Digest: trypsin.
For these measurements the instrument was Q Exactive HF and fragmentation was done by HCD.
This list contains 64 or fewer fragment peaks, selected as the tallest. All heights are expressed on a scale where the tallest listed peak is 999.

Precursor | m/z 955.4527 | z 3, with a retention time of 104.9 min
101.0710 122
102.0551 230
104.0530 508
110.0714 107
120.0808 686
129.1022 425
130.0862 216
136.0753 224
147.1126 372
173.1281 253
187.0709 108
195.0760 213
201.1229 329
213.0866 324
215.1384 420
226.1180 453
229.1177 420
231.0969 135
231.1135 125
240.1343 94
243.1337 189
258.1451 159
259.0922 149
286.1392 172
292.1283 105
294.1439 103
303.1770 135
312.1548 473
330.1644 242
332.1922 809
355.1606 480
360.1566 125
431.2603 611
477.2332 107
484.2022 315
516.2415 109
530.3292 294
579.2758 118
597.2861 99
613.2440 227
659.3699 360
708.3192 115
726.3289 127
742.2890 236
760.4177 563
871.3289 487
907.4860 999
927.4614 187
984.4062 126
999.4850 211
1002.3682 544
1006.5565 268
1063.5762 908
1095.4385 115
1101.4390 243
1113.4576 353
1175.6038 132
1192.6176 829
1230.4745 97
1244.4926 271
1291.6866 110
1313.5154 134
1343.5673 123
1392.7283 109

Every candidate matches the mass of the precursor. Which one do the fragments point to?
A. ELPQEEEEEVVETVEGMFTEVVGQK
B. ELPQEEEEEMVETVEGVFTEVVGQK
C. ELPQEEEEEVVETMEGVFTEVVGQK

Answer: B, ELPQEEEEEMVETVEGVFTEVVGQK.

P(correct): 0.99
Assignments:
101.0710,Q immonium
102.0551,a1
104.0530,M immonium
120.0808,F immonium
129.1022,y1-H2O
130.0862,y1-NH3
147.1126,y1
173.1281,int(TV-CO)
187.0709,int(EG)
201.1229,int(TV)
213.0866,int(ET-H2O)
215.1384,a2
226.1180,int(PQ)
229.1177,int(VE)
231.0969,int(ET)
231.1135,int(MV)
243.1337,b2
258.1451,y2-NH3
259.0922,int(EE)
286.1392,int(VEG)
312.1548,int(VET-H2O)
330.1644,int(VET)
332.1922,y3
355.1606,int(PQE)
360.1566,int(EMV)
431.2603,y4
477.2332,int(VFTE)
484.2022,int(PQEE)
530.3292,y5
579.2758,b5-H2O
597.2861,b5
613.2440,int(PQEEE)
659.3699,y6
708.3192,b6-H2O
726.3289,b6
742.2890,int(PQEEEE)
760.4177,y7
907.4860,y8
984.4062,b8
1006.5565,y9
1063.5762,y10
1095.4385,b9-H2O
1113.4576,b9
1192.6176,y11
1244.4926,b10
1291.6866,y12
1343.5673,b11
1392.7283,y13